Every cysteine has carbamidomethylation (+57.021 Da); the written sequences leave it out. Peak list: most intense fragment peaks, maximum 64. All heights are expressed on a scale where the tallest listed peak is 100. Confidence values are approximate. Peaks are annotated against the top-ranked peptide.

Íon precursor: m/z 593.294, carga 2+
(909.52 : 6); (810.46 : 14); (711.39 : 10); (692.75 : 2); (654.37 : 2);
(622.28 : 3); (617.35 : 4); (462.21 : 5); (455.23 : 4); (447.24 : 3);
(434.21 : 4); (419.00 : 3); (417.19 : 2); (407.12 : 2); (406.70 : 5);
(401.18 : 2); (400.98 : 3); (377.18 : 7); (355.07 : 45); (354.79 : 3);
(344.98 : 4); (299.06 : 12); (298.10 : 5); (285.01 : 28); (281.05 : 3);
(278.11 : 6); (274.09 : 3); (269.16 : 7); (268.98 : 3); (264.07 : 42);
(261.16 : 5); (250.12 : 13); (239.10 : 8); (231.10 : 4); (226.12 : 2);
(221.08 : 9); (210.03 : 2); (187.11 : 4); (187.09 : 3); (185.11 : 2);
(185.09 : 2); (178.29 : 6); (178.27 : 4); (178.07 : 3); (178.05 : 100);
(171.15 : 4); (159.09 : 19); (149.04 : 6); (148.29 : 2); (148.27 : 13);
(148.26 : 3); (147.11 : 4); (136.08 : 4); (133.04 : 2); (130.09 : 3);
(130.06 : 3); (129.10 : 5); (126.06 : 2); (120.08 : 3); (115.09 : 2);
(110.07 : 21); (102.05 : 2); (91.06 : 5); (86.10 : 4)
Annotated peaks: none made
Proposed peptide: no confident match
Observed mass: 1184.573 Da

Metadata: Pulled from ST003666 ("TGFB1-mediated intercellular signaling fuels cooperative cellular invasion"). The sample under study is from Homo sapiens. The study asks how leader and follower cell subpopulations, isolated from a collectively invading cancer cell population by image-guided selection (SaGA), communicate during cooperative invasion. Conditioned media from the two subpopulations were compared by label-free proteomics to define differences in their secreted proteins. Experimental condition: material: conditioned medium; strain: follower subpopulation. Digested with trypsin. MS/MS on Thermo Orbitrap Fusion Lumos Tribrid, fragmentation by HCD.